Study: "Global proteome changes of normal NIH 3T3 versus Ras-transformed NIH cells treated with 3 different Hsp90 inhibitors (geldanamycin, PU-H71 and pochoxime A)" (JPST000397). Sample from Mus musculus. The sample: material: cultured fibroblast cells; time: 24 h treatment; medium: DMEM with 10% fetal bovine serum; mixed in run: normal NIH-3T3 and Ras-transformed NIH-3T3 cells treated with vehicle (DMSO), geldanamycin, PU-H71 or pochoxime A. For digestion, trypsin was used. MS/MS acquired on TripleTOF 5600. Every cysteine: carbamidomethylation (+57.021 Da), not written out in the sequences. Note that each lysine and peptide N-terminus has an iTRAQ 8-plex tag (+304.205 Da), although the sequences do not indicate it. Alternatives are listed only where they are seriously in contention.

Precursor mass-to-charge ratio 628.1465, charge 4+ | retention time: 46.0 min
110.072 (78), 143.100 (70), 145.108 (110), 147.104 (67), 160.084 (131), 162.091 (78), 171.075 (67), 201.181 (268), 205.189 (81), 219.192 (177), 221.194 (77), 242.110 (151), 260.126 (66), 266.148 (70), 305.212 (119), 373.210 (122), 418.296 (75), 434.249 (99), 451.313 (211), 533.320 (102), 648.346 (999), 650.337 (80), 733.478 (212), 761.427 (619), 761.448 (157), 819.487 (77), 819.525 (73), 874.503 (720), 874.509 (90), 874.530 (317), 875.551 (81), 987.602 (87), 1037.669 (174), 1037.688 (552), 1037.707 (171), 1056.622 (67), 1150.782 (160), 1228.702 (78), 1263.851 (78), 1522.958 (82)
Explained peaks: 451.31 y1 +K; 1037.69 y4 +PGK; 1150.78 y5 +I; 1263.85 y6 +L; 1522.96 y9 +STA; 434.25 b1 +E; 533.32 b2 +V; 648.35 b3 +D; 761.43 b4 +I; 874.51 b5 +L; 987.60 b6 +I; 1056.62 b7-H2O; 1228.70 b9-H2O; 305.21 cleaved tag
Possible peptides:
#1 EVDILISTALIPGKK, 0.99
Mods: only the fixed ones
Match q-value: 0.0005
From protein: NAD(P) transhydrogenase, mitochondrial (Nnt, Q61941)
Protein's organism: Mus musculus
Precursor neutral mass: 2508.557 Da